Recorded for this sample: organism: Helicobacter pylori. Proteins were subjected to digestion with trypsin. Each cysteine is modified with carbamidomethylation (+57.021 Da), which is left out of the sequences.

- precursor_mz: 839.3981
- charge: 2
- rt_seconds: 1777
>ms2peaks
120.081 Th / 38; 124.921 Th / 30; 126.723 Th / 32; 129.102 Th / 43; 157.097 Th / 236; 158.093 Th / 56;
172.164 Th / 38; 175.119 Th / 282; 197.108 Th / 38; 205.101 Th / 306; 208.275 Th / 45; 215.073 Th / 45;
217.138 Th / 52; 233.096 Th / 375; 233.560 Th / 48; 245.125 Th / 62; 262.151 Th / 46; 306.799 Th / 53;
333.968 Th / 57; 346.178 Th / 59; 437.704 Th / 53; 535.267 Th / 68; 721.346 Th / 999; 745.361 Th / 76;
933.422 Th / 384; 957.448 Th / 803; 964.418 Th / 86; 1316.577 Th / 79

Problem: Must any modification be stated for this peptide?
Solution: The answer is no.

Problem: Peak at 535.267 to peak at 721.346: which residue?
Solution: Here the gap is 186.079, a match for tryptophan (W) with its residue mass of 186.079.

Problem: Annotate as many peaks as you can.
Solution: 158.093 -> y1-NH3; 175.119 -> y1; 205.101 -> a2; 233.096 -> b2; 245.125 -> y2-NH3; 262.151 -> y2; 346.178 -> b3; 535.267 -> y4; 721.346 -> y5; 745.361 -> b6; 933.422 -> y7; 957.448 -> b8

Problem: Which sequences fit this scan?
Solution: TMIENRPDWCLSR (prob. 99%)

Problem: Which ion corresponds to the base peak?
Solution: You are looking at y5 at m/z 721.346, which corresponds to the last 5 residues (WCLSR), charge 1+.

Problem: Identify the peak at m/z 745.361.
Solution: For m/z 745.361, the assignment is b6: the first 6 residues (TMIENR), charge 1+.

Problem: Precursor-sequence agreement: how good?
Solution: From the calculated m/z, 839.3954, an error of +3.2 ppm follows.